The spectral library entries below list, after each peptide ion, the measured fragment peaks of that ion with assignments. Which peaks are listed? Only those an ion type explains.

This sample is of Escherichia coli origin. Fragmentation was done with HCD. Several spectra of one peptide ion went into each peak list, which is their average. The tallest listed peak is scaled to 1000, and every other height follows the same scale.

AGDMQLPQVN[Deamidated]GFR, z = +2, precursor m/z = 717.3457
[101.071 97] [a2]
[104.053 158] [immonium M]
[120.081 182] [immonium F]
[129.066 77] [b2]
[175.119 283] [y1]
[214.155 86] [internal QL-CO]
[226.119 102] [internal PQ]
[228.135 63] [internal QV]
[242.148 77] [internal QL]
[244.093 416] [b3]
[260.106 156] [internal MQ]
[325.187 55] [internal PQV]
[375.133 103] [b4]
[379.208 439] [y3]
[494.235 207] [y4]
[503.192 89] [b5]
[593.304 62] [y5]
[616.274 75] [b6]
[818.415 1000] [y7]
[931.499 208] [y8]
[1059.557 69] [y9]
Confidence in the match: 0.99

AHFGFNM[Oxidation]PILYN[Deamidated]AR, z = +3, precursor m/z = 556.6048
[110.070 153] [immonium H]
[120.080 127] [immonium F]
[136.074 161] [immonium Y]
[175.118 175] [y1]
[183.147 377] [internal PI-CO]
[209.102 181] [b2]
[211.141 162] [internal PI]
[246.153 1000] [y2]
[356.164 150] [b3]
[524.240 429] [y4]
[637.324 657] [y5]
[674.294 389] [b6]
[821.330 425] [b7]
[847.456 482] [y7]
Confidence in the match: 0.99

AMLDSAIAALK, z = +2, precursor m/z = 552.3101
[129.102 79] [y1-H2O]
[130.087 52] [y1-NH3]
[147.113 109] [y1]
[175.090 1000] [a2]
[201.124 110] [internal LD-CO]
[203.085 562] [b2]
[217.137 150] [internal ML-CO]
[229.118 91] [internal LD]
[245.131 37] [internal ML]
[256.093 48] [internal DSA-H2O]
[260.197 108] [y2]
[272.159 48] [internal SAI]
[274.103 53] [internal DSA]
[331.234 152] [y3]
[343.198 44] [internal SAIA]
[402.272 215] [y4]
[515.355 98] [y5]
[586.396 59] [y6]
[673.426 238] [y7]
[770.440 37] [y8-H2O]
[788.452 371] [y8]
[901.536 336] [y9]
Confidence in the match: 0.99